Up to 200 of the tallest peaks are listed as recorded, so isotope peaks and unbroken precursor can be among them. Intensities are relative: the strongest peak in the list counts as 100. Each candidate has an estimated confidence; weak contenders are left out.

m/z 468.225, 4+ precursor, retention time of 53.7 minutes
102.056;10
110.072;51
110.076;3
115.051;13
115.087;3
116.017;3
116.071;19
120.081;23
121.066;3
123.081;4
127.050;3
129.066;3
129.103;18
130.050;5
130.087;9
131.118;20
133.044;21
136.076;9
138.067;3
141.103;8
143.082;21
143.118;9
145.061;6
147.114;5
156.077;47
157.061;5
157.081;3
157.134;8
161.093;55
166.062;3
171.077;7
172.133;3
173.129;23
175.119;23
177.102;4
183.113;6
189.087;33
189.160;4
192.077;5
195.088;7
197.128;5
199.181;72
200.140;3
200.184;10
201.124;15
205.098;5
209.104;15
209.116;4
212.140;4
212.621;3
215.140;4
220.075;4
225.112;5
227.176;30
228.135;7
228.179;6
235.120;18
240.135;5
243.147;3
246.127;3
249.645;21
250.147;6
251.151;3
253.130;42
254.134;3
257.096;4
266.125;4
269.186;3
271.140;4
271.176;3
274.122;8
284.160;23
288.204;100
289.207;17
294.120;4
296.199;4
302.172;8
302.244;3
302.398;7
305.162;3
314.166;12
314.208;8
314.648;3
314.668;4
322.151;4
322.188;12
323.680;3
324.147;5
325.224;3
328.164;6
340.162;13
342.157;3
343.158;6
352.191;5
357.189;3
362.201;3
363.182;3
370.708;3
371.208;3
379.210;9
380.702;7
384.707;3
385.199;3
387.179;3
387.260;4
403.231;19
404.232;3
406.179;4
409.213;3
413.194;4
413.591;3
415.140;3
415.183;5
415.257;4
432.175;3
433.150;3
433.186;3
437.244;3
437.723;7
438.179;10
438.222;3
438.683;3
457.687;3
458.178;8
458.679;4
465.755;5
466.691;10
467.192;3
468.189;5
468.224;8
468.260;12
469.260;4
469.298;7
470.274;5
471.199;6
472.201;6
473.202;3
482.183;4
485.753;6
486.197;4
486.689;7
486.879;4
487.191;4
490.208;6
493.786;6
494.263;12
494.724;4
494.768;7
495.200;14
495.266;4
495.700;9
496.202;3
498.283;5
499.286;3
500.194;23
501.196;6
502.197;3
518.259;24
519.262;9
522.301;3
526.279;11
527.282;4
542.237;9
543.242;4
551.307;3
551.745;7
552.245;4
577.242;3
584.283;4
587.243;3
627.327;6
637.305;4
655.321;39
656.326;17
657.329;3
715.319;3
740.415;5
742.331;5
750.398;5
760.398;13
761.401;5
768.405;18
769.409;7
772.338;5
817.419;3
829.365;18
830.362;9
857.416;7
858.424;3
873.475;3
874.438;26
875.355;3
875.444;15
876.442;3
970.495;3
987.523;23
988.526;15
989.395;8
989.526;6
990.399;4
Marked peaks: {"110.072": "immonium H", "156.077": "y1", "253.130": "y2", "655.321": "b6", "500.194": "y4", "120.081": "immonium F", "133.044": "immonium C(cam)", "829.365": "y6", "235.120": "y2-H2O", "768.405": "b7", "656.326": "b6 isotope", "495.200": "y7++", "340.162": "y3", "322.188": "b3", "526.279": "b5", "102.056": "immonium E", "495.700": "y7++ isotope", "830.362": "y6 isotope", "379.210": "b4", "157.134": "a2", "468.224": "precursor++++", "989.395": "y7", "769.409": "b7 isotope", "551.745": "y8++", "486.689": "y7-NH3++", "328.164": "b6++", "627.327": "a6", "472.201": "int C[+57.0215]SK[+114.0429]-H2O", "501.196": "y4 isotope", "490.208": "int C[+57.0215]SK[+114.0429]", "471.199": "int HGFE", "415.183": "y6++", "750.398": "b7-H2O", "742.331": "y5", "498.283": "a5", "740.415": "a7", "266.125": "int AHG", "552.245": "y8++ isotope", "990.399": "y7 isotope", "487.191": "y7-NH3++ isotope", "413.194": "int AHGF", "486.197": "y7-H2O++", "527.282": "b5 isotope", "637.305": "b6-H2O", "322.151": "y3-H2O", "482.183": "y4-H2O", "406.179": "y6-H2O++", "254.134": "y2 isotope", "577.242": "int SK[+114.0429]C[+57.0215]S", "473.202": "int C[+57.0215]SK[+114.0429]-H2O isotope", "157.081": "y1 isotope", "342.157": "int HGF", "499.286": "a5 isotope", "384.707": "b7++", "496.202": "y7++ 2nd isotope", "657.329": "b6 2nd isotope", "502.197": "y4 2nd isotope", "138.067": "y1-H2O"}
Proposed sequence: LAHGFEILC[+57.0215]SK[+114.0429]C[+57.0215]SPH - 99%
Modifications: carbamidomethylation on C9, a diglycine remnant of ubiquitin on K11 and carbamidomethylation on C12 | Calculated monoisotopic mass: 1868.8662 Da | Cleavages seen: 12 of 14 | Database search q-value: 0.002 | Protein: Protein ecdysoneless homolog (ECD, O95905) | Location: 304-318 | Observed mass: 1868.871 Da | Order not shown by the fragments: L1-H3

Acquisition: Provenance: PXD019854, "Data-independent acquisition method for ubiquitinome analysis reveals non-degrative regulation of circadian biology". Biological source: Homo sapiens. Sample details: strain: U2OS; material: cells; treatment: MG132 (proteasome inhibitor); dose: 10 µM; time: 4 h; medium: DMEM with 10% fetal bovine serum; extract: diGly (K-ε-GG) antibody enrichment; fraction: pool P2. Proteins were subjected to digestion with trypsin. MS instrument: Q Exactive | fragmentation: HCD.